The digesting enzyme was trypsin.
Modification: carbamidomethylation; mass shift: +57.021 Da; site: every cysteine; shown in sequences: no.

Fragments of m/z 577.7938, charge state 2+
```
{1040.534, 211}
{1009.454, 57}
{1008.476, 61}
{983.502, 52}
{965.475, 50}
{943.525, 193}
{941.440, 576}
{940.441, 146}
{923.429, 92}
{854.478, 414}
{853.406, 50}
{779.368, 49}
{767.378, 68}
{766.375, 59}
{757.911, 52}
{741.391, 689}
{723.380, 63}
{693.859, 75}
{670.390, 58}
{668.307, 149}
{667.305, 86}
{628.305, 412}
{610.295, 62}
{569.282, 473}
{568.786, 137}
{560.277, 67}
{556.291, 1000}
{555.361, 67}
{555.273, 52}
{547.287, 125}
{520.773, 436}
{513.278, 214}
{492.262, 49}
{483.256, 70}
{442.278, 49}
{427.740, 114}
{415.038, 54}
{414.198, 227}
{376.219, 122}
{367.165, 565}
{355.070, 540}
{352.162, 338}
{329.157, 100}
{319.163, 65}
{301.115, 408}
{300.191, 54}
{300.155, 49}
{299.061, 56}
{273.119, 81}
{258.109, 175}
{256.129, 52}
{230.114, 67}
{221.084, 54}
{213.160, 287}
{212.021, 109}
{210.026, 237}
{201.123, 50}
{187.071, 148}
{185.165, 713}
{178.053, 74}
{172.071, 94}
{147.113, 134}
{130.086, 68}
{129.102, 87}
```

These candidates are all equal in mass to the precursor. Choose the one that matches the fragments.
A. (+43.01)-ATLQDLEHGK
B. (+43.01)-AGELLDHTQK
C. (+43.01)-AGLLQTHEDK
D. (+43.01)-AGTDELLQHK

(B)
Compare the matched b and y ions: 4 for A, 15 for B, 7 for C and 8 for D.

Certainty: 0.85
Interpreted peaks: 129.102 y1-H2O+, 130.086 y1-NH3+, 147.113 y1+, 172.071 b2+, 187.071 int. GE, 230.114 int. TQ, 273.119 a3+, 300.155 int. GEL, 301.115 b3+, 376.219 y3+, 414.198 b4+, 427.740 y7++, 483.256 y8-H2O++, 492.262 y8++, 513.278 y4+, 520.773 y9++, 568.786 precursor-H2O++, 569.282 precursor-NH3++, 610.295 y5-H2O+, 628.305 y5+, 723.380 y6-H2O+, 741.391 y6+, 779.368 b7+, 854.478 y7+, 1008.476 b9+, 1040.534 y9+